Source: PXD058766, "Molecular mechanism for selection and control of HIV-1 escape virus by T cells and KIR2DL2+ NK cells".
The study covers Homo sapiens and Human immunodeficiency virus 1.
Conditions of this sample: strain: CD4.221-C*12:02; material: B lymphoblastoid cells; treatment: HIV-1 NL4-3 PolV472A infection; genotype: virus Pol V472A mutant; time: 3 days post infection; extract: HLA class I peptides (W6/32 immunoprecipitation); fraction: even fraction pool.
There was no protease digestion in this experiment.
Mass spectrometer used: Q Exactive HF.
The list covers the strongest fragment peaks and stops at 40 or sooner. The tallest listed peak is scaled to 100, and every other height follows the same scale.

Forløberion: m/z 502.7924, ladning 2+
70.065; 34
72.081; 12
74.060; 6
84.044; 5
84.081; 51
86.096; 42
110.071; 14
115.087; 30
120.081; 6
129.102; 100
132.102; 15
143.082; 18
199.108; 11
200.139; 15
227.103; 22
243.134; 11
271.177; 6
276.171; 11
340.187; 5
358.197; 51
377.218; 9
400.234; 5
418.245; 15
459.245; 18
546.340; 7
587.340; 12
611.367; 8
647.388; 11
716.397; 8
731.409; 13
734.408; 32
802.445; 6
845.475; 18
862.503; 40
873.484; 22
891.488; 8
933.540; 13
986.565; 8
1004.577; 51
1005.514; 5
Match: AAKFKTPEL 0.99
Chemical formula: C47H77N11O13 | Error: +0.0 ppm | Explained intensity: 78% | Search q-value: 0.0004 | Measured neutral mass: 1003.570 Da | Order taken from the database: P7-E8
Annotated peaks: 70.065: imm(P), 74.060: imm(T), 84.044: imm(E-H2O), 84.081: imm(K-NH3), 86.096: imm(L/I), 115.087: a2, 120.081: imm(F), 132.102: y1, 143.082: b2, 199.108: internal-TP, 200.139: internal-AK, 227.103: internal-PE, 243.134: y2-H2O, 271.177: b3, 276.171: internal-KF, 340.187: y3-H2O, 358.197: y3, 377.218: internal-FKT, 400.234: b4-H2O, 418.245: b4, 459.245: y4, 546.340: b5, 587.340: y5, 647.388: b6, 716.397: y6-H2O, 734.408: y6, 845.475: y7-NH3, 862.503: y7, 873.484: b8, 933.540: y8, 1004.577: precursor